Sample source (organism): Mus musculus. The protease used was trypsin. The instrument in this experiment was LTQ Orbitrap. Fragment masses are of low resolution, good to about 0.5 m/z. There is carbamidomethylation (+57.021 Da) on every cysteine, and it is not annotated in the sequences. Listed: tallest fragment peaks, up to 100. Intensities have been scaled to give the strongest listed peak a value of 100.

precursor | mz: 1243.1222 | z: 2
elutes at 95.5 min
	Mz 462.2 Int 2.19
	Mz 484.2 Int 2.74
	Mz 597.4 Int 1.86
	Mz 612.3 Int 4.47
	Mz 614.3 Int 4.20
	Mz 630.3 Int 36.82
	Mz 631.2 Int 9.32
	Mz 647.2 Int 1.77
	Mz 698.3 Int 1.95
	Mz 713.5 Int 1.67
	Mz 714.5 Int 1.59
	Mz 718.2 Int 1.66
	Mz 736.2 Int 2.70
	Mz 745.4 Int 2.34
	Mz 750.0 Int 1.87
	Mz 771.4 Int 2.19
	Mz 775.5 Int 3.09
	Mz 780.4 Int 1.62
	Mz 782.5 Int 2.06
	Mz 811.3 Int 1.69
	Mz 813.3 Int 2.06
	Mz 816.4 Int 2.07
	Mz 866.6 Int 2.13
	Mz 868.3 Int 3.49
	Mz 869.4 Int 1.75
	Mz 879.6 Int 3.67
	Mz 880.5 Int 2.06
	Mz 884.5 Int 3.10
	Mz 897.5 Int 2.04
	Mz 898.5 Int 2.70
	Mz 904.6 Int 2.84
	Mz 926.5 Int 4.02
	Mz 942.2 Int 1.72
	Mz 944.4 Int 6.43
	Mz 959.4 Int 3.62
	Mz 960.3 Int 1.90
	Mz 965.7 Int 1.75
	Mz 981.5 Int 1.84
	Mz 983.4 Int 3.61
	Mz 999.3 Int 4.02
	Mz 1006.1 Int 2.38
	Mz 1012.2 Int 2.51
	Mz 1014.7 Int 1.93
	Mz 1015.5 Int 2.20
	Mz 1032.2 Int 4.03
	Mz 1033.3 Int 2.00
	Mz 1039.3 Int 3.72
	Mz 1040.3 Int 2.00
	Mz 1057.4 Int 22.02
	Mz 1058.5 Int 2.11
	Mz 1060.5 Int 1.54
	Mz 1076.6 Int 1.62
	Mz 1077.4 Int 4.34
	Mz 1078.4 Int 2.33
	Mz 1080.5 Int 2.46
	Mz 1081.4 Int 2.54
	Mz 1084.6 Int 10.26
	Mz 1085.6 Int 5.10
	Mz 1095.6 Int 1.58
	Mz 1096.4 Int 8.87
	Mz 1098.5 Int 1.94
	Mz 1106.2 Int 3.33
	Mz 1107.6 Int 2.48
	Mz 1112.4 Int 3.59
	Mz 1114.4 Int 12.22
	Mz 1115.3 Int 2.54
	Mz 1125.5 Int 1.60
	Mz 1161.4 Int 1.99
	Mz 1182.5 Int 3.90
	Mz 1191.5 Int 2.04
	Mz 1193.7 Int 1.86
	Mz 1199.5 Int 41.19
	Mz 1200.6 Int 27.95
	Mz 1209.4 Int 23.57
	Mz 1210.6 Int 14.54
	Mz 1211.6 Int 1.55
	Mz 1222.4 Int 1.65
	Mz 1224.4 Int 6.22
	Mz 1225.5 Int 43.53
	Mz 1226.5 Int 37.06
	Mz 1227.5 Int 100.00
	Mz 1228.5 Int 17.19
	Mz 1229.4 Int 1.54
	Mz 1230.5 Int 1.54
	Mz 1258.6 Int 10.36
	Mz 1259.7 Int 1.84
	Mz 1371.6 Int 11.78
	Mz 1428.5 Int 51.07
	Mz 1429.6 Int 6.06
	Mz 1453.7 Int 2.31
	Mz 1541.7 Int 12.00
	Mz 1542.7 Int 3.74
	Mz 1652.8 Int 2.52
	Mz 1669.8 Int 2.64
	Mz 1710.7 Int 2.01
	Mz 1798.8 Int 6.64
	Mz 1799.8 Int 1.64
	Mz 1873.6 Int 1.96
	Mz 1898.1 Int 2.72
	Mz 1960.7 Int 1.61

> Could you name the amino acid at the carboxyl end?
Residue: lysine (K).

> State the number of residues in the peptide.
21 residues long.

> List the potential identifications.
  LMDLDVEQLGIPEQEYSCVIK(+6): 99%

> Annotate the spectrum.
1227.5 → b11
1428.5 → y12
1199.5 → a11
630.3 → y10 2+
1209.4 → b11-H2O
1057.4 → b9
1228.5 → b11 isotope
1114.4 → b10
1541.7 → y13
1371.6 → y11
1258.6 → y10
1096.4 → b10-H2O
1798.8 → y15
944.4 → b8
1429.6 → y12 isotope
612.3 → y5
926.5 → b8-H2O
1542.7 → y13 isotope
775.5 → y6
1669.8 → y14
1115.3 → b10 isotope
1652.8 → y14-NH3
1453.7 → b13
1015.5 → y8-NH3
771.4 → y13 2+
1058.5 → b9 isotope
816.4 → b7
1710.7 → b15
1259.7 → y10 isotope
1799.8 → y15 isotope

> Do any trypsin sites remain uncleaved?
There are none.

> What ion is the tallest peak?
m/z 1227.5 is b11: the first 11 residues (LMDLDVEQLGI), charge 1+.